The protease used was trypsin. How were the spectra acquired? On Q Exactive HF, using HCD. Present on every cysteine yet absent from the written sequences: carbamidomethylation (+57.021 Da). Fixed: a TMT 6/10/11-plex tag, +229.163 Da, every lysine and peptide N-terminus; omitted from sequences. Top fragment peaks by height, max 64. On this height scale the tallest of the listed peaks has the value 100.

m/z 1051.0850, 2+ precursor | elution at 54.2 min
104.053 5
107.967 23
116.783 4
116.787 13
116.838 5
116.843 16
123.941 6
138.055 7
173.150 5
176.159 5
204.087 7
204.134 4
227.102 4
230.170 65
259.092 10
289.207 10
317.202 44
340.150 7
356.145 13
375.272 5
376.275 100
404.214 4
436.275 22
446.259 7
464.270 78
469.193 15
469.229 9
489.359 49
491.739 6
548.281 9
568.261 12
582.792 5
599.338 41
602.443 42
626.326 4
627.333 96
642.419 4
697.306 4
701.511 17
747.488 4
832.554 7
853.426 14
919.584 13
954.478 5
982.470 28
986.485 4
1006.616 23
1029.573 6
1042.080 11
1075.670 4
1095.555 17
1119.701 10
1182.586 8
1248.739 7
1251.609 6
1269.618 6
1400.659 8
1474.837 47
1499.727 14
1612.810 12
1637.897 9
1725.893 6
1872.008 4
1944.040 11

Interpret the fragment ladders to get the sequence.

The precursor appears at m/z 1051.0850 with charge 2+; its neutral mass is 2100.155 Da.

From a start of water plus a proton (19.018), the y ions read from the C-terminal end:
y1 376.275: +357.257 = K(+229.16)
y2 489.359: +113.084 = L/I
y3 602.443: +113.084 = L/I
y4 701.511: +99.068 = V
y5 832.554: +131.043 = M
y6 919.584: +87.030 = S
y7 1006.616: +87.032 = S
y8 1119.701: +113.085 = L/I
y9 1248.739: +129.038 = E
y11 1474.837: +226.098 = possibly E + P
y12 1637.897: +163.060 = Y
What is left from the last y ion to MH+: 463.27 = possibly A + Y, or F + S, or H + P, after taking off the terminal +229.16

b series read N-terminus first; origin at a proton (1.007):
b1 317.202: +316.195 = S with the terminal +229.16
b2 464.270: +147.068 = F
b3 627.333: +163.063 = Y
b5 853.426: +226.093 = possibly E + P
b6 982.470: +129.044 = E
b7 1095.555: +113.085 = L/I
b8 1182.586: +87.031 = S
b9 1269.618: +87.032 = S
b10 1400.659: +131.041 = M
b11 1499.727: +99.068 = V
b12 1612.810: +113.083 = L/I
b13 1725.893: +113.083 = L/I
Gap from the last b ion to MH+ - H2O: 357.26 = K(+229.16)

Partial sequence: SFY{226.093}ELSSMVLLK. L stands for leucine or isoleucine, which have the same mass.

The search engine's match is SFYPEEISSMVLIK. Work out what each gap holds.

226.093: PE, 226.095 by calculation
Peptide mass: 2100.158 Da (calculated).

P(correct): 99%
Ion assignments: imm(M) = 104.053, internal-PE = 227.102, cleaved tag = 230.170, internal-EE = 259.092, a1 = 289.207, b1 = 317.202, internal-PEE = 356.145, y1 = 376.275, a2 = 436.275, b2-H2O = 446.259, b2 = 464.270, internal-PEEI = 469.229, y2 = 489.359, a3 = 599.338, y3 = 602.443, b3 = 627.333, y4 = 701.511, y5 = 832.554, b5 = 853.426, y6 = 919.584, a6 = 954.478, b6 = 982.470, y7 = 1006.616, prec-H2O++ = 1042.080, b7 = 1095.555, y8 = 1119.701, b8 = 1182.586, y9 = 1248.739, b9-H2O = 1251.609, b9 = 1269.618, b10 = 1400.659, y11 = 1474.837, b11 = 1499.727, b12 = 1612.810, y12 = 1637.897, b13 = 1725.893